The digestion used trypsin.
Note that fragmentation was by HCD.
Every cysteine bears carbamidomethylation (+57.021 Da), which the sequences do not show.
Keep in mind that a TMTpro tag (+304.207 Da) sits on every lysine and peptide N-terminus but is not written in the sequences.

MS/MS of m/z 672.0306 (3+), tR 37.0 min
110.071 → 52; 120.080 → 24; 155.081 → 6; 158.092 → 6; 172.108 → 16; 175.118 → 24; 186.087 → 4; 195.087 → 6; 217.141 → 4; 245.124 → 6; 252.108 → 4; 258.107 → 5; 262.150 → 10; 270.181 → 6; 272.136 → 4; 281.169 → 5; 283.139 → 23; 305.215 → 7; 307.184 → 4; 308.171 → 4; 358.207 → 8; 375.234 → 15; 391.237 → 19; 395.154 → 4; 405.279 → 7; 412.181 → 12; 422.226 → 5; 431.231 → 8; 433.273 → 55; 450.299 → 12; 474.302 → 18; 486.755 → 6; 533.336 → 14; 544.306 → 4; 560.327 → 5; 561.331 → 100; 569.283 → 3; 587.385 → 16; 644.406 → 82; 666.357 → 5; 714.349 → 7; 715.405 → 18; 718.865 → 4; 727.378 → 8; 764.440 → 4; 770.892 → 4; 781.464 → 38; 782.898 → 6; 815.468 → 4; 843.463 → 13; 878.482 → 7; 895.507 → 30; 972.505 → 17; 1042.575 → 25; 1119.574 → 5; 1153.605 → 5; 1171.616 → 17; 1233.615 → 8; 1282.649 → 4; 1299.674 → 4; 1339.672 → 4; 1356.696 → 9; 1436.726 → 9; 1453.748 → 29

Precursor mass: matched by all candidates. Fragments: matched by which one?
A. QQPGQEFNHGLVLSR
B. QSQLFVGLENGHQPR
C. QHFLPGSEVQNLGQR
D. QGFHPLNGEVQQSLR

(A)
Number of matched b and y ions: 24 for A, 2 for B, 2 for C and 3 for D.

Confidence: 0.99
Peak labels: immonium H = 110.07, immonium F = 120.08, internal PG = 155.08, y1-NH3 = 158.09, y1 = 175.12, internal GQ = 186.09, internal HG = 195.09, y2-NH3 = 245.12, internal NH = 252.11, internal QE = 258.11, y2 = 262.15, internal GLV = 270.18, internal QPG = 283.14, cleaved tag = 305.22, internal HGL = 308.17, y3-NH3 = 358.21, y3 = 375.23, y7 2+ = 391.24, a1 = 405.28, internal PGQE = 412.18, b1 = 433.27, y4 = 474.30, a2 = 533.34, b2-NH3 = 544.31, b2 = 561.33, y5 = 587.39, y6 = 644.41, p-NH3 3+ = 666.36, b10 2+ = 714.35, b4 = 715.41, y13-NH3 2+ = 718.87, y13 2+ = 727.38, y7-NH3 = 764.44, b11 2+ = 770.89, y7 = 781.46, y14-NH3 2+ = 782.90, a5 = 815.47, b5 = 843.46, y8-NH3 = 878.48, y8 = 895.51, b6 = 972.51, y9 = 1042.58, b7 = 1119.57, y10-H2O = 1153.61, y10 = 1171.62, b8 = 1233.62, y11-NH3 = 1282.65, y11 = 1299.67, y12-NH3 = 1339.67, y12 = 1356.70, y13-NH3 = 1436.73, y13 = 1453.75